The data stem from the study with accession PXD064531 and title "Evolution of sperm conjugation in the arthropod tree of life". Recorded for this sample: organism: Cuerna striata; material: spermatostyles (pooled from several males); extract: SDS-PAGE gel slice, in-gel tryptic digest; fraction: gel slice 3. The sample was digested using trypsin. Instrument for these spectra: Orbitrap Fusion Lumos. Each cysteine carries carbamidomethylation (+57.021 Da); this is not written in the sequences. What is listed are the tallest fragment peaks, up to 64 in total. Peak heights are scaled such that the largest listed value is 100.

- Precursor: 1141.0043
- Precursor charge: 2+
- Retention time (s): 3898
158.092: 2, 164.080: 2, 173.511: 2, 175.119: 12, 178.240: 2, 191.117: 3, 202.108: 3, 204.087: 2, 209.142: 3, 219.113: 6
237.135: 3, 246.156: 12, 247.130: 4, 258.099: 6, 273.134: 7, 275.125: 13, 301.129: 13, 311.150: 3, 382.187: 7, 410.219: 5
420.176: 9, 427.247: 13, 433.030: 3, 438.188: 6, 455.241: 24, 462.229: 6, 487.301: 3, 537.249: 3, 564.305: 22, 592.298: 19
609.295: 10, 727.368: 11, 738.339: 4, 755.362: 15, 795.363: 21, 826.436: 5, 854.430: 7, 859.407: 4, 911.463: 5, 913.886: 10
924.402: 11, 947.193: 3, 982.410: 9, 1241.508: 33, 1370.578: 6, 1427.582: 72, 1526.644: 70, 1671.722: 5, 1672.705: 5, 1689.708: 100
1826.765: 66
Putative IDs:
1. AFVHHYVGEGMEEGEFSEAR | confident, 99%
Calculated monoisotopic mass: 2279.9906 Da
Cleavages seen: 14 of 19
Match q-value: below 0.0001
Neutral mass: 2279.994 Da
Residues whose order the peaks leave open: A1-F2, G8-E9, G10-E12, S17-E18
Matched peaks:
mz,ion
1689.708,y(15)
1427.582,y(13)
1526.644,y(14)
1826.765,y(16)
1241.508,y(11)
455.241,b(4)
564.305,a(5)
795.363,y(7)
592.298,b(5)
755.362,b(6)
275.125,HH internal
301.129,HY internal
427.247,a(4)
175.119,y(1)
246.156,y(2)
924.402,y(8)
727.368,a(6)
609.295,y(5)
913.886,y(16)++
982.410,y(17)++
854.430,b(7)
273.134,HY-CO internal
438.188,HHY internal
462.229,y(4)
219.113,b(2)
1672.705,b(15)
826.436,a(7)
247.130,HH-CO internal
738.339,y(6)
237.135,VH internal
209.142,VH-CO internal
191.117,a(2)
158.092,y(1)-NH3